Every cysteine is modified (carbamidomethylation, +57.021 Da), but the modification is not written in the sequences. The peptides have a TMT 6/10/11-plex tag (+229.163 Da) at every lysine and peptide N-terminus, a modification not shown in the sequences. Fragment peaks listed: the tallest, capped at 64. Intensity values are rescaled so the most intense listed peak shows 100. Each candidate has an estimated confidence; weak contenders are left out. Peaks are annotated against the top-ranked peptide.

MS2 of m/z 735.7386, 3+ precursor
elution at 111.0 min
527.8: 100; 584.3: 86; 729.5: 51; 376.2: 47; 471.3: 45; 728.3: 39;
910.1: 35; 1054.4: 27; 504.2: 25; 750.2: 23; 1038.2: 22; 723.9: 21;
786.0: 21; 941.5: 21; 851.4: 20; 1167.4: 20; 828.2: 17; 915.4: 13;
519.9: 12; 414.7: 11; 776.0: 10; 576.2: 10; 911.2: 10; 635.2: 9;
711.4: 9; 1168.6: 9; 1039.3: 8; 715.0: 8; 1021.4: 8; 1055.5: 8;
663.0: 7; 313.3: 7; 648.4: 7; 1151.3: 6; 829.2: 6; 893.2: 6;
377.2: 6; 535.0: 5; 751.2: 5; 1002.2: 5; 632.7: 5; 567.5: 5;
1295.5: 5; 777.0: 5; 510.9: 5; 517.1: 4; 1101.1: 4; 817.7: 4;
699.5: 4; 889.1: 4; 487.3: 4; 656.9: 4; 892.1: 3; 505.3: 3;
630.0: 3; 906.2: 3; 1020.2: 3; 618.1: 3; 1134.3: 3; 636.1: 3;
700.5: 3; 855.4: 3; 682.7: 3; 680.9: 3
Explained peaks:
376.2: y1+
377.2: y1+ M+1
414.7: b6++
471.3: b7++
504.2: y2+
505.3: y2+ M+1
519.9: y6++
527.8: b8++
576.2: y7++
584.3: b9++
618.1: y3-NH3+
632.7: y8++
635.2: y3+
636.1: y3+ M+1
648.4: b10++
728.3: b11++
750.2: y4+
751.2: y4+ M+1
786.0: b12++
828.2: b6+
829.2: b6+ M+1
851.4: b13++
893.2: y5-NH3+
910.1: y5+
911.2: y5+ M+1
915.4: b14++
941.5: b7+
1038.2: y6+
1039.3: y6+ M+1
1054.4: b8+
1055.5: b8+ M+1
1151.3: y7+
1167.4: b9+
1168.6: b9+ M+1
1295.5: b10+
Peptide: SDPSIVLLLQCDMQK
Probability: 0.99
Modifications: only the fixed ones; Chemical formula: C90[13C]8H167N21[15N]2O29S2; Calculated mass: 2204.1951 Da; From protein: Hippocalcin-like protein 4 (Hpcal4, Q8BGZ1); Position in protein: 177-191; Taxon: Mus musculus; Precursor neutral mass: 2204.194 Da

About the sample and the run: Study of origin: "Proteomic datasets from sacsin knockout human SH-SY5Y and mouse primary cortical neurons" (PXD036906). Derived from Mus musculus. Peptides were generated by digestion with trypsin. Tandem mass spectra were obtained by CID. Low-resolution MS/MS; allow 0.5 m/z on fragment masses.